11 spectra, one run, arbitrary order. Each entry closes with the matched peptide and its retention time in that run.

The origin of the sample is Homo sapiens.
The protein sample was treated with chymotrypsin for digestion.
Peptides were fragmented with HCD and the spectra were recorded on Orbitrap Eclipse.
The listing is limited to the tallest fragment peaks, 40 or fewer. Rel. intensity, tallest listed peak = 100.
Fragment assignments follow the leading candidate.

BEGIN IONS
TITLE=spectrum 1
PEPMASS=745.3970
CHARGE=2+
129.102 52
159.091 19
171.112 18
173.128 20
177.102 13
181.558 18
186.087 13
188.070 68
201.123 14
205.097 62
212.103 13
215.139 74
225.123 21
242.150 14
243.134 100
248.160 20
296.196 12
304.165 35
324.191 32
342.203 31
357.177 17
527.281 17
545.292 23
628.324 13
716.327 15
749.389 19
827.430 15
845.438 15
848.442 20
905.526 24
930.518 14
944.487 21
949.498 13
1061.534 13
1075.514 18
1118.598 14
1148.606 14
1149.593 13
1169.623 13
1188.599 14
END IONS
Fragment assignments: 159.09: immonium W; 171.11: VA internal; 173.13: TV-CO internal; 201.12: TV internal; 205.10: y1; 215.14: a2; 225.12: b2-H2O; 243.13: b2; 304.17: y2; 324.19: b3-H2O; 342.20: b3; 749.39: y6; 949.50: y8
Best hit: ELVAQTVSEKTVW
Probability: 99%
Competing matches: -
Eluted at 74.3 min

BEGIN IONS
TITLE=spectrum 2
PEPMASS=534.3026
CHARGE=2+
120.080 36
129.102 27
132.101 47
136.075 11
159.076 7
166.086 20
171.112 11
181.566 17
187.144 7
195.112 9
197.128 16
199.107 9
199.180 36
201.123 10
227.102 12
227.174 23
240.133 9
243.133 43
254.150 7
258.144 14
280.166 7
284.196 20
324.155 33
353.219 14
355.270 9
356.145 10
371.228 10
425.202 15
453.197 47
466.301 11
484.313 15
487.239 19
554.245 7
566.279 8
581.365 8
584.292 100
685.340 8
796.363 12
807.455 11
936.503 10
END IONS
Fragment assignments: 132.10: y1; 171.11: LG internal; 195.11: PP internal; 199.11: TP internal; 199.18: a2; 201.12: VT internal; 227.10: PE internal; 227.17: b2; 240.13: GVT-H2O internal; 243.13: y2-H2O; 258.14: GVT internal; 284.20: b3; 324.16: PPE internal; 356.15: PEE internal; 371.23: LGVT internal; 425.20: TPPE internal; 453.20: PPEE internal; 466.30: b5-H2O; 484.31: b5; 487.24: y4; 566.28: y5-H2O; 581.37: b6; 584.29: y5; 685.34: y6; 807.46: b8; 936.50: b9
Best hit: LLGVTPPEEL
Probability: 99%
Competing matches: -
Eluted at 94.0 min

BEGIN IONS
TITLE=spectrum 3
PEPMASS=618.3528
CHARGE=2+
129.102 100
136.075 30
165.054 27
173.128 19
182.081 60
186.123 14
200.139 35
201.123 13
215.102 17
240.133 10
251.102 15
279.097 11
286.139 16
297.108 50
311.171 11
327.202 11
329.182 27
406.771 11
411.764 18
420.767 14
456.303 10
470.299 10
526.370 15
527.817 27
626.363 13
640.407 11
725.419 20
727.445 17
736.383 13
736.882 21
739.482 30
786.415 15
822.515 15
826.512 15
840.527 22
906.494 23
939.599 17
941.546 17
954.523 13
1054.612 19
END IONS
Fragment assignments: 136.08: immonium Y; 173.13: VT-CO internal; 182.08: y1; 186.12: GK internal; 201.12: VT internal; 215.10: VD internal; 279.10: y2-H2O; 297.11: y2; 411.76: b8-H2O++; 420.77: b8++; 470.30: b9++; 526.37: b5; 527.82: b10++; 640.41: b6; 739.48: b7; 822.52: b8-H2O; 840.53: b8; 939.60: b9; 1054.61: b10
Best hit: IGKKVNVTVDY
Probability: 99%
Competing matches: -
Eluted at 35.9 min

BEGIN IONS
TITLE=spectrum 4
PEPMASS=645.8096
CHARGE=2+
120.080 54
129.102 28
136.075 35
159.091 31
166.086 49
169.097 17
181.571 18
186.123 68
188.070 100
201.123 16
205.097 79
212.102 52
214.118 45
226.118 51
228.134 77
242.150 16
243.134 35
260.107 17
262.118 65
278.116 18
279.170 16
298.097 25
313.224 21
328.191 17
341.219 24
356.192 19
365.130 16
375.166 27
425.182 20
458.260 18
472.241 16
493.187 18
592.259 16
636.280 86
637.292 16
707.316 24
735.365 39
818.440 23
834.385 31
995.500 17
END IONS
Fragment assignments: 136.08: immonium Y; 159.09: immonium W; 205.10: y1; 228.13: b3; 262.12: y2; 313.22: a4; 341.22: b4; 375.17: PNY internal; 425.18: y3; 636.28: y5; 637.29: p-NH3++; 707.32: y6; 735.37: b8-NH3
Best hit: GGLIQDAPNYGW
Probability: 99%
Competing matches: -
Eluted at 92.2 min

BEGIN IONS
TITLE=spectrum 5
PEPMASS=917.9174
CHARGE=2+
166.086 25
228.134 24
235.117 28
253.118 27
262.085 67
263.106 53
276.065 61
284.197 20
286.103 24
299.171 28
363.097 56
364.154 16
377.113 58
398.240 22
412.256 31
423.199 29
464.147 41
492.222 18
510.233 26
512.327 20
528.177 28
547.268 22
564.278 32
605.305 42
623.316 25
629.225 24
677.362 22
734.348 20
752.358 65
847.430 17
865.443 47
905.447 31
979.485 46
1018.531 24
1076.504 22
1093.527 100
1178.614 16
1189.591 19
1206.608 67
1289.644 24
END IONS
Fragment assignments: 166.09: y1; 228.13: IN internal; 235.12: PH internal; 253.12: y2; 262.09: TC(cam) internal; 276.07: C(cam)D internal; 363.10: C(cam)DS internal; 377.11: TC(cam)D internal; 423.20: b4; 464.15: TC(cam)DS internal; 492.22: b5-H2O; 510.23: b5; 528.18: y4; 547.27: b10++; 564.28: PHSIE internal; 605.31: b6-H2O; 623.32: b6; 629.23: y5; 677.36: PHSIEI internal; 734.35: b13++; 752.36: b7; 847.43: b8-H2O; 865.44: b8; 979.49: b9; 1076.50: b10-NH3; 1093.53: b10; 1178.61: a11; 1189.59: b11-NH3; 1206.61: b11; 1289.64: b12-H2O
Best hit: STPHSIEINNITC(cam)DSF
Probability: 99%
Competing matches: -
Eluted at 78.3 min

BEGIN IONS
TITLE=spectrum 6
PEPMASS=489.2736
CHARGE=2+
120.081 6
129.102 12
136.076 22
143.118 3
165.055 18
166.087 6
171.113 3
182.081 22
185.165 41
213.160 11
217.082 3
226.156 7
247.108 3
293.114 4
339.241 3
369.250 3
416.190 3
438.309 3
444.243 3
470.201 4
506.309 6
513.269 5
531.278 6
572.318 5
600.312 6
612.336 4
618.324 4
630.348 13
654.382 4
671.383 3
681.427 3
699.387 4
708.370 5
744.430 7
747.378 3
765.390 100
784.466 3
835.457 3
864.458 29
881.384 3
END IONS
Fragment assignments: 120.08: immonium F; 166.09: y1; 185.17: a2; 213.16: b2; 416.19: GSDR internal; 506.31: y4; 708.37: y6; 747.38: y7-H2O; 765.39: y7; 864.46: y8
Best hit: IVGSDRAIF
Probability: 99%
Competing matches: -
Eluted at 56.6 min

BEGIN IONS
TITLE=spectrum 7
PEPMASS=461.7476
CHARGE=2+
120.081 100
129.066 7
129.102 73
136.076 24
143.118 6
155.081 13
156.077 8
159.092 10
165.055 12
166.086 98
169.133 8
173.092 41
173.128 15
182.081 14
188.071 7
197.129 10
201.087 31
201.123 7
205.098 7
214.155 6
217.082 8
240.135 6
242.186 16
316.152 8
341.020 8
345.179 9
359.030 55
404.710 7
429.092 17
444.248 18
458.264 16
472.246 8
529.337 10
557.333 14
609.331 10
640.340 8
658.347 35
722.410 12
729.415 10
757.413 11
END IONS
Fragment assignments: 120.08: immonium F; 166.09: y1; 173.09: a2; 201.09: b2; 217.08: TD internal; 242.19: LK internal; 316.15: TDV internal; 345.18: KTD internal; 444.25: KTDV internal; 458.26: LKTD internal; 609.33: y5; 640.34: b6-H2O; 658.35: b6; 722.41: y6; 729.42: a7; 757.41: b7
Best hit: AELKTDVF
Probability: 99%
Competing matches: -
Eluted at 52.9 min

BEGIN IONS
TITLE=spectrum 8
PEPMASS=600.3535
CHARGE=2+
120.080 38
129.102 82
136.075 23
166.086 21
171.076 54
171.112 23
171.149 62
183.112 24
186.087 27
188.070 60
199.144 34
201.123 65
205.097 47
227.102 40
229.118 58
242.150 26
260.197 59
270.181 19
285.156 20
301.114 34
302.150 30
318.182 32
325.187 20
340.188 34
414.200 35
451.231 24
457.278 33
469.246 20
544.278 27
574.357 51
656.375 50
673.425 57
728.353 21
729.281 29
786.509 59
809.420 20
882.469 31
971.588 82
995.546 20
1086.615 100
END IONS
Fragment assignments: 201.12: a2; 229.12: b2; 260.20: y2; 301.11: DGQ internal; 414.20: b4; 574.36: y5; 673.43: y6; 786.51: y7; 971.59: y9; 1086.62: y10
Best hit: IDGQLVNTVKL
Probability: 99%
Competing matches: -
Eluted at 73.5 min

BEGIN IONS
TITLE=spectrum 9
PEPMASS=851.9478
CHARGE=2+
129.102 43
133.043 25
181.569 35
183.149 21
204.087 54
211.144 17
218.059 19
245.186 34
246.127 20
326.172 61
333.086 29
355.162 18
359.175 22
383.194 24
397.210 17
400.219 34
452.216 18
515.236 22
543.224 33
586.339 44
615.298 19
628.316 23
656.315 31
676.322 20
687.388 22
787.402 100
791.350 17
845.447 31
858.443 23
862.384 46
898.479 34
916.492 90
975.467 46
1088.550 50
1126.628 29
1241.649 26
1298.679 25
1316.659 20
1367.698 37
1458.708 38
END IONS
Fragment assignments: 133.04: immonium C(cam); 211.14: b2-NH3; 245.19: y2; 326.17: PLD internal; 333.09: DGC(cam) internal; 359.18: NMI internal; 383.19: PLDG internal; 397.21: APLD internal; 543.22: PLDGC(cam) internal; 586.34: b5; 687.39: b6; 787.40: y7; 845.45: b8; 858.44: y8; 898.48: b9-H2O; 916.49: b9; 1126.63: b11; 1241.65: b12; 1298.68: b13; 1458.71: b14
Best hit: VKNMITGTAPLDGC(cam)IL
Probability: 98%
Competing matches: -
Eluted at 95.3 min

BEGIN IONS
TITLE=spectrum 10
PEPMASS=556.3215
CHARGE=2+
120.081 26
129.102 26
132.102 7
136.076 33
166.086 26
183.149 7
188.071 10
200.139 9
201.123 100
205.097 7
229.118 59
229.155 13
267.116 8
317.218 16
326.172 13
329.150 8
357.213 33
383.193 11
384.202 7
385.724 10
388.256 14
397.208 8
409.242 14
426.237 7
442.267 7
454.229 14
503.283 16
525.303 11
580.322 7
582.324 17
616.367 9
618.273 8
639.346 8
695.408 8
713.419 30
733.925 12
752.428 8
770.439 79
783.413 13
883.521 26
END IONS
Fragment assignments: 132.10: y1; 200.14: AK internal; 201.12: a2; 229.12: b2; 317.22: y3; 326.17: PLD internal; 357.21: y7++; 383.19: GPLD internal; 385.72: y8++; 388.26: y4; 397.21: PLDA internal; 442.27: y9++; 503.28: y5; 525.30: PLDAK internal; 582.32: PLDAKG internal; 616.37: y6; 695.41: y7-H2O; 713.42: y7; 752.43: y8-H2O; 770.44: y8; 883.52: y9
Best hit: DIIGPLDAKGL
Probability: 99%
Competing matches: -
Eluted at 86.6 min

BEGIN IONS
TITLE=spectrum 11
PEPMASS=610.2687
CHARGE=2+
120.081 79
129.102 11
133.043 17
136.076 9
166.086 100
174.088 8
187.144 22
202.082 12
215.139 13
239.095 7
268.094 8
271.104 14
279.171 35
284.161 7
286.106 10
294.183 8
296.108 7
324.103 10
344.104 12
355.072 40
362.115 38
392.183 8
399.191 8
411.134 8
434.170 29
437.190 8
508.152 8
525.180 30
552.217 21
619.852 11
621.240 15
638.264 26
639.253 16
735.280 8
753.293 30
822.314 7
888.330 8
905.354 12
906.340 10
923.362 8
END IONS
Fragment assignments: 120.08: immonium F; 133.04: immonium C(cam); 136.08: immonium Y; 166.09: y1; 174.09: a2; 187.14: TL-CO internal; 202.08: b2; 215.14: TL internal; 279.17: y2; 296.11: C(cam)Y-CO internal; 324.10: C(cam)Y internal; 344.10: b3-H2O; 362.12: b3; 392.18: YLD internal; 411.13: SC(cam)Y internal; 437.19: C(cam)YL internal; 508.15: b4-NH3; 525.18: b4; 552.22: C(cam)YLD internal; 621.24: b5-NH3; 638.26: b5; 735.28: b6-H2O; 753.29: b6; 822.31: b7-H2O; 923.36: b8-H2O
Best hit: NSC(cam)YLDSTLF
Probability: 99%
Competing matches: -
Eluted at 95.1 min